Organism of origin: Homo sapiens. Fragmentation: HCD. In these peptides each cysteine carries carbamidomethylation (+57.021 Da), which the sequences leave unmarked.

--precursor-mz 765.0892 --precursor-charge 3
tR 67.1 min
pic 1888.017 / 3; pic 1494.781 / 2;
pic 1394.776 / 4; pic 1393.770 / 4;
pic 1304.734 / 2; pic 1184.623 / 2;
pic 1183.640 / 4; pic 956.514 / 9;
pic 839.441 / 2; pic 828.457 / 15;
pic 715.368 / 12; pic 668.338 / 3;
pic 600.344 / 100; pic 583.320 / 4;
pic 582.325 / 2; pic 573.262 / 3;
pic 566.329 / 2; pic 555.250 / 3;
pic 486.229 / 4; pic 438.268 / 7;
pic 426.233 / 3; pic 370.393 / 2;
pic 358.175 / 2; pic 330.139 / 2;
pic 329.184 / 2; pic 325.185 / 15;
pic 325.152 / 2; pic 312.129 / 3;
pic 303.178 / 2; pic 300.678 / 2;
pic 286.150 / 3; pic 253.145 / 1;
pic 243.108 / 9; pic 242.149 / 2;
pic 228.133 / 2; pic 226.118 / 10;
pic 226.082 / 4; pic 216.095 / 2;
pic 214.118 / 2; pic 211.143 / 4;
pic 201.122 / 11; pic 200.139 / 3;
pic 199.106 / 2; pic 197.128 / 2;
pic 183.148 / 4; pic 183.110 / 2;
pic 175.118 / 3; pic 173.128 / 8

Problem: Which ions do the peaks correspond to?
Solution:
mz,ion
175.118,y1 +R
303.178,y2 +Q
600.344,y5 +PSI
300.678,y5++
715.368,y6 +D
828.457,y7 +I
956.514,y8 +Q
1183.640,y10 +NL
1393.770,y12 +PL
358.175,b3 +(carb)-TVN
486.229,b4 +Q
573.262,b5 +S
286.150,y2-NH3
582.325,y5-H2O
583.320,y5-NH3
226.118,b2-H2O
555.250,b5-H2O
668.338,b6-H2O
173.128,int(SL-CO)
183.110,int(SL-H2O)
183.148,int(PL-CO)
199.106,int(TP)
200.139,int(LN-CO)
201.122,int(SL)
211.143,int(PL)
214.118,int(VN)
216.095,int(QS)
228.133,int(LN)
242.149,int(LQ)
243.108,int(NQ)
312.129,int(NQS-H2O)
325.185,int(PLN)
329.184,int(QSL)
330.139,int(NQS)
426.233,int(TPLN)
438.268,int(PLNL)
566.329,int(PLNLQ)
1394.776,y12 M+1

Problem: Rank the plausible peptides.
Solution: (carb)-TVNQSLLTPLNLQIDPSIQR
Estimated probability: 0.99

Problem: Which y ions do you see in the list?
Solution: y1, y2, y5, y6, y7, y8, y10 and y12.

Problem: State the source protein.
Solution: Keratin, type II cytoskeletal 5 (KRT5, P13647), residues 144 to 163.